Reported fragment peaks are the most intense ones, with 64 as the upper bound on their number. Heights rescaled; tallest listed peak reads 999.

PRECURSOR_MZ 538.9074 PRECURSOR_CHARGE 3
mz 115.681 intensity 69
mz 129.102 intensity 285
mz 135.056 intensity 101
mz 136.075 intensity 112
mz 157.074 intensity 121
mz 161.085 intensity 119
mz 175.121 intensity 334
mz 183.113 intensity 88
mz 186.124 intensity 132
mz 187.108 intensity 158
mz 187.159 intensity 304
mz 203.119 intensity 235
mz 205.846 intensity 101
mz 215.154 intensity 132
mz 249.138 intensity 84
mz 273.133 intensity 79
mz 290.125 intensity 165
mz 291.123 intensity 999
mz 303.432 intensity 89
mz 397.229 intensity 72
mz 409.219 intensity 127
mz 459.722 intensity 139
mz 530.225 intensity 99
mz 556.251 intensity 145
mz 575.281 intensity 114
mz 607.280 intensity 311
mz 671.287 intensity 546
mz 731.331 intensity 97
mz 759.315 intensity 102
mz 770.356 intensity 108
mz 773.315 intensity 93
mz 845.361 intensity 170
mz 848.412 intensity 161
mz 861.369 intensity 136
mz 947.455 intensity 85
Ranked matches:
1. VGKDDTDNVDM[+15.9949]AYR, 90%
Chemical formula: C65H103N19O27S
Precursor error: +0.8 ppm
Share of listed intensity explained: 33%
Protein's organism: Physcomitrium patens
Observed mass: 1613.700 Da
Fragment assignments: a2 at 129.102, imm(Y) at 136.075, y1 at 175.121, y3 at 409.219, b10(2+) at 530.225, y4 at 556.251, y5 at 671.287, b7 at 731.331, y6 at 770.356, b8 at 845.361

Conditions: Organism: Physcomitrium patens. Sample details: material: protonema; treatment: high light; time: 1 h; mixed genotypes: wild type background (plastid roGFP2 sensor line) and gr1 knockout. The digesting enzyme was trypsin. Setup: Q Exactive, HCD.